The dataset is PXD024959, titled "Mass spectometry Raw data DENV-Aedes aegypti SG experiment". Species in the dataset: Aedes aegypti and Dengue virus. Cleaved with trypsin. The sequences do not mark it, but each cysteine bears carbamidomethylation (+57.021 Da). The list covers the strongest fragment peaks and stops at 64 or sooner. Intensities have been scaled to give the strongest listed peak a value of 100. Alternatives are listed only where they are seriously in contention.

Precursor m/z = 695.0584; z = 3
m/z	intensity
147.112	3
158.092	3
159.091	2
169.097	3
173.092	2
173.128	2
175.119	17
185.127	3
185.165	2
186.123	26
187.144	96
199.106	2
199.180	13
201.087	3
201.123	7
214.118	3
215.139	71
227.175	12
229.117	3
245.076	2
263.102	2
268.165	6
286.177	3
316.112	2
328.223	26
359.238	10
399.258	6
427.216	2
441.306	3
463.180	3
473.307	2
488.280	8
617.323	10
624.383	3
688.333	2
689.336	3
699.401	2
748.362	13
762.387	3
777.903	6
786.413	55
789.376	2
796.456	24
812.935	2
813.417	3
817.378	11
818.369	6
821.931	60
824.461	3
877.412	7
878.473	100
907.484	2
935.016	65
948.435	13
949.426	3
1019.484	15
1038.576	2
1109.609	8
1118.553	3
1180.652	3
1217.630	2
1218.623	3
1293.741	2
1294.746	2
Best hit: TLILAPTRVVAAEMEEALR (secure)
Mods: none | Formula: C91H159N25O28S | Theoretical neutral mass: 2082.1507 Da | Share of listed intensity explained: 79% | Cleavages seen: 13 of 18 | Precursor neutral mass: 2082.153 Da
Assignments: 878.473 = y16²⁺; 187.144 = a2; 215.139 = b2; 935.016 = y17²⁺; 821.931 = y15²⁺; 786.413 = y14²⁺; 328.223 = b3; 175.119 = y1; 1019.484 = y9; 748.362 = y6; 199.180 = internal LI-CO; 948.435 = y8; 227.175 = internal LI; 359.238 = y3; 617.323 = y5; 488.280 = y4; 877.412 = y7; 777.903 = y14-NH3²⁺; 1118.553 = y10; 624.383 = internal PTRVVA; 813.417 = y15-NH3²⁺; 201.087 = internal AE; 441.306 = b4; 158.092 = y1-NH3; 185.127 = internal LA; 169.097 = internal AP; 173.092 = internal AE-CO; 199.106 = internal PT